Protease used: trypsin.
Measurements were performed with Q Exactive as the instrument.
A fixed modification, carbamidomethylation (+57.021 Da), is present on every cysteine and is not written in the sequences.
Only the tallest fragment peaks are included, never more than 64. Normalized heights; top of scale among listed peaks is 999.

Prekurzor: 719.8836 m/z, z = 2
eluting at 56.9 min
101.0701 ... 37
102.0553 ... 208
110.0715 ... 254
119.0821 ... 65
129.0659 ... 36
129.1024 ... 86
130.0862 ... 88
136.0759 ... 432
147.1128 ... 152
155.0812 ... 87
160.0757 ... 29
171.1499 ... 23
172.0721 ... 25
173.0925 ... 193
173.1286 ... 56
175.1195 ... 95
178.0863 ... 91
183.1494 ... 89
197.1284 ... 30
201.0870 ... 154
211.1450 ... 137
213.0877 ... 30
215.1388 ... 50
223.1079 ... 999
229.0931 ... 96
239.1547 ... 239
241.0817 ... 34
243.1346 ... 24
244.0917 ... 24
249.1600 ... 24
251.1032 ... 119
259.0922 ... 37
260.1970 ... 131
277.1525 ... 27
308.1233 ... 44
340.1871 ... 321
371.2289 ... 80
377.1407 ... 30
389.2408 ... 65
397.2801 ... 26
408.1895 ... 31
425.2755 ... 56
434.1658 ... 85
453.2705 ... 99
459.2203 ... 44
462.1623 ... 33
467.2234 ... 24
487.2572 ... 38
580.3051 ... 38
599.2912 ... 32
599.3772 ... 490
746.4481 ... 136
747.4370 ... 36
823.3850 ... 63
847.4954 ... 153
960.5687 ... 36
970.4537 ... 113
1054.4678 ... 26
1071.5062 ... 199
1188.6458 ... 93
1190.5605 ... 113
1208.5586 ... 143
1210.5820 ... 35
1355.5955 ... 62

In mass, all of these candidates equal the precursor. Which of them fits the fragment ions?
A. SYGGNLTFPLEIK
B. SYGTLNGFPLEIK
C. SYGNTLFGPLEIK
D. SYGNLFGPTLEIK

The answer is A. Matches among the b and y ions: 10 for A, 8 for B, 7 for C and 6 for D.

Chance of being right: 99%
Fragment annotation: 102.0553 E immonium, 129.1024 y1-H2O, 130.0862 y1-NH3, 136.0759 Y immonium, 147.1128 y1, 172.0721 int(GN), 183.1494 int(PL-CO), 197.1284 int(LT-H2O), 211.1450 int(PL), 215.1388 int(LT), 223.1079 a2, 229.0931 int(GGN), 243.1346 int(LE), 251.1032 b2, 260.1970 y2, 308.1233 b3, 340.1871 int(PLE), 371.2289 y3-H2O, 389.2408 y3, 453.2705 int(PLEI), 462.1623 b5-NH3, 487.2572 int(FPLE), 599.3772 y5, 746.4481 y6, 847.4954 y7, 960.5687 y8, 1188.6458 y11